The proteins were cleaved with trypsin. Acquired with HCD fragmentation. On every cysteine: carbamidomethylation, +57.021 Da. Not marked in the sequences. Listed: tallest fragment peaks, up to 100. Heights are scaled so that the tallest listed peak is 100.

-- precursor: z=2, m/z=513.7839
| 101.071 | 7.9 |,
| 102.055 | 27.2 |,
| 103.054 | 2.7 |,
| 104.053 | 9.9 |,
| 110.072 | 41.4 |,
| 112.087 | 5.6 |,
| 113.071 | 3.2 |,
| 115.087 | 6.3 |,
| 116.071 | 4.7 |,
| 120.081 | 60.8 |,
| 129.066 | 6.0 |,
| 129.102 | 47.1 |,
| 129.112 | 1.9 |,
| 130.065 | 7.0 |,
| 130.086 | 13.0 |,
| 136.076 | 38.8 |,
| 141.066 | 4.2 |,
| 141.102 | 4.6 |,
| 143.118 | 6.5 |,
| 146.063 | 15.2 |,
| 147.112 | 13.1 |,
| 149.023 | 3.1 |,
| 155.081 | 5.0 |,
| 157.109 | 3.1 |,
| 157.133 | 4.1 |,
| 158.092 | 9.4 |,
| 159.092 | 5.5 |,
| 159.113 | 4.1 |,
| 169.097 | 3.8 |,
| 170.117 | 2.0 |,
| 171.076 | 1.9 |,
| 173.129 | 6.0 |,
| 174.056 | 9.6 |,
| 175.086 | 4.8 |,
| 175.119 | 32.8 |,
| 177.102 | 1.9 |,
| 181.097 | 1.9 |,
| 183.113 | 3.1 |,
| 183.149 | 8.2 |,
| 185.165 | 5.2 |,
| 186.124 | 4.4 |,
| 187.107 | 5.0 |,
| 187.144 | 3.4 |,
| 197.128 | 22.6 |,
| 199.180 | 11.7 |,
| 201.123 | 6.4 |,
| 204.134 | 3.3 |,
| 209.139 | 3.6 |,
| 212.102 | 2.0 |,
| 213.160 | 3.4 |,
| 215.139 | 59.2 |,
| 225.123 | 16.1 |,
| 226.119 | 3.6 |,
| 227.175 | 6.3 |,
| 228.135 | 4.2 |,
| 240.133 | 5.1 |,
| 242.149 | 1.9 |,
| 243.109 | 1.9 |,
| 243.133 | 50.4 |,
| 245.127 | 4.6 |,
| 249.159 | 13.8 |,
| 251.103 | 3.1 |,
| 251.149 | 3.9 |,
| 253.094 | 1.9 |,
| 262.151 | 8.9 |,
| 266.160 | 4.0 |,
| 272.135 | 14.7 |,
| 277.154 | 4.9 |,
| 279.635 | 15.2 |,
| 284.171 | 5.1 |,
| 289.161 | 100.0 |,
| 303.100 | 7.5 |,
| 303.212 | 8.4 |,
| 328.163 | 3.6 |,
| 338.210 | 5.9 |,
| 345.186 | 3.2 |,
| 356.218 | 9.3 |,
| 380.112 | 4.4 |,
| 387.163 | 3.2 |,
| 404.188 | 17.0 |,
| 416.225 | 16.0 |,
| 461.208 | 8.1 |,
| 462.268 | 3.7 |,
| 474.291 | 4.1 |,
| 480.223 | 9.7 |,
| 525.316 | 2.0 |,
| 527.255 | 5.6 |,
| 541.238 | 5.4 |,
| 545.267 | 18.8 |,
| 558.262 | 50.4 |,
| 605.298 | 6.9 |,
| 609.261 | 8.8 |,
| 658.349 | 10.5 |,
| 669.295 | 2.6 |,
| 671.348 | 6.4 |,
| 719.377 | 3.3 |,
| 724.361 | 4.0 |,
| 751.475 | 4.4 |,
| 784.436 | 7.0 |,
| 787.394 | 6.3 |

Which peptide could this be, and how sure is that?
1. ELLLPGN[Deamidated]NR [99%]

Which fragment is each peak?
102.055  a1
112.087  Imm-R-NH3
129.112  Imm-R
155.081  internal-PG
157.109  y1-H2O
158.092  y1-NH3
175.119  y1
199.180  internal-LL-CO
215.139  a2
225.123  b2-H2O
227.175  internal-LL
243.133  b2
272.135  y2-NH3
279.635  y5^2
289.161  y2
338.210  b3-H2O
356.218  b3
387.163  y3-NH3
404.188  y3
461.208  y4
541.238  y5-NH3
558.262  y5
671.348  y6
784.436  y7

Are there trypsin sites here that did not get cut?
Missed sites: 0.

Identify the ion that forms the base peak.
The ion y2 accounts for m/z 289.161: the last 2 residues (NR), charge 1+.